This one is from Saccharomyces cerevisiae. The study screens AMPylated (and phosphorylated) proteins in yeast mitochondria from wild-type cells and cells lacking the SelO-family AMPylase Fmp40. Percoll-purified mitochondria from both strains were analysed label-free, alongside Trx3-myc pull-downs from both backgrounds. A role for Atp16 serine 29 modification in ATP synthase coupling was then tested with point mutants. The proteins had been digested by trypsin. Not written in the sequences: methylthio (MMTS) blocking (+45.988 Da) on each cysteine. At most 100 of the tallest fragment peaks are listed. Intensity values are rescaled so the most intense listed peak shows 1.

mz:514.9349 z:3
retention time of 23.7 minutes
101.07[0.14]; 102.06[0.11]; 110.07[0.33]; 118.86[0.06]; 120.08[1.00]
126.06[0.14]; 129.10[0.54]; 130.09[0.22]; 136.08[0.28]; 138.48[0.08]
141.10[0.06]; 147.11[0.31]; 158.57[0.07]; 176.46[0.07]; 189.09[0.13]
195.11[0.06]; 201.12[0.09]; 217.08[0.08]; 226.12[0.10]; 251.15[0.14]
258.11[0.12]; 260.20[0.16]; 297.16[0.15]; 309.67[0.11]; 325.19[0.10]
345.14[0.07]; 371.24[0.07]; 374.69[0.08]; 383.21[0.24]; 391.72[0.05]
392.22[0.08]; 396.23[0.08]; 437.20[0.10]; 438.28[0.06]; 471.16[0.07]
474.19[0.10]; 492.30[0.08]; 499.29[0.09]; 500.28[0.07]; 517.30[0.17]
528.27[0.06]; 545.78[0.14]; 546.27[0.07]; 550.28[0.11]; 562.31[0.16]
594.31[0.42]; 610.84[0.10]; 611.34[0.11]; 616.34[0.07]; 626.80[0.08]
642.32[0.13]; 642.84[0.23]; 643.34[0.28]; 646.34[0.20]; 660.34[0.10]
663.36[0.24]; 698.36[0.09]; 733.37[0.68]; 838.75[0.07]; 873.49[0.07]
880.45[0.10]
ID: ILHQNGFSEQEIK - confident, 99%
Monoisotopic mass: 1541.7838 Da
Cleavages seen: 7 of 12
Protein: Guanine nucleotide-binding protein alpha-2 subunit (GPA2, P10823)
Location: 145-157
Species: Saccharomyces cerevisiae
Measured neutral mass: 1541.783 Da
Residues the ladder does not order: I1-Q4, N5-G6, Q10-E11
Peaks accounted for: 120.08 [immonium F], 733.37 [y6], 129.10 [y1-H2O], 110.07 [immonium H], 147.11 [y1], 663.36 [b6], 130.09 [y1-NH3], 646.34 [y5], 517.30 [y4], 260.20 [y2], 101.07 [immonium Q], 102.06 [immonium E], 474.19 [internal SEQE], 880.45 [y7], 499.29 [y4-H2O], 492.30 [b4], 345.14 [internal SEQ]